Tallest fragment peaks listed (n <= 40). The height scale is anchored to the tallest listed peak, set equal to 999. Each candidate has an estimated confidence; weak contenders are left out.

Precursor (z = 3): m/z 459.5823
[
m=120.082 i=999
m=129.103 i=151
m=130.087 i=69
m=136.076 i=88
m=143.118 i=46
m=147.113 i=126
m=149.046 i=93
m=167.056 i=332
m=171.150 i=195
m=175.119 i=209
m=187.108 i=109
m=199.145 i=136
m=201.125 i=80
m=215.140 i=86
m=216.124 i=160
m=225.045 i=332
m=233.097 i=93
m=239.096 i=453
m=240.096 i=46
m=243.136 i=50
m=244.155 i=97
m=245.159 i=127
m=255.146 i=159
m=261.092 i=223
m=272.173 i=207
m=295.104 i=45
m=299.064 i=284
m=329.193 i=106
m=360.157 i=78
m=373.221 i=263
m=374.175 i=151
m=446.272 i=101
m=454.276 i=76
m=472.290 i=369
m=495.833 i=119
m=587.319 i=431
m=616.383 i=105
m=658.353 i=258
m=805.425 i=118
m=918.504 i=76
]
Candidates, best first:
1. VVMELFADVTPR (99%)
PTMs: none; Elemental formula: C62H101N15O18S; Calculated monoisotopic mass: 1375.7170 Da; Mass error: +5.9 ppm; Cleavages seen: 9 of 11; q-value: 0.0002; Source protein: Peptidyl-prolyl cis-trans isomerase CYP19-3 (CYP19-3, Q38867); Protein positions: 20-31; Species: Arabidopsis thaliana; Observed mass: 1375.725 Da; Residues the ladder does not order: M3-E4
Peak assignments:
| m/z | ion |
|---|---|
| 120.082 | imm. F |
| 171.150 | a2 |
| 175.119 | y1 |
| 199.145 | b2 |
| 201.125 | int VT |
| 215.140 | int EL-CO |
| 233.097 | int ME-CO |
| 243.136 | int EL |
| 255.146 | y2-NH3 |
| 261.092 | int ME |
| 272.173 | y2 |
| 373.221 | y3 |
| 374.175 | int MEL |
| 454.276 | y4-H2O |
| 472.290 | y4 |
| 587.319 | y5 |
| 658.353 | y6 |
| 805.425 | y7 |
| 918.504 | y8 |

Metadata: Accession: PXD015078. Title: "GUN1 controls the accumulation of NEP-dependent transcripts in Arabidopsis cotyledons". The sample comes from Arabidopsis thaliana. Recorded for this sample: strain: Col-0; genotype: wild type; material: seedlings (cotyledons); treatment: none (no lincomycin); time: 6 days after sowing; extract: soluble protein fraction. Proteins were digested with trypsin. The mass spectrometer was Q Exactive.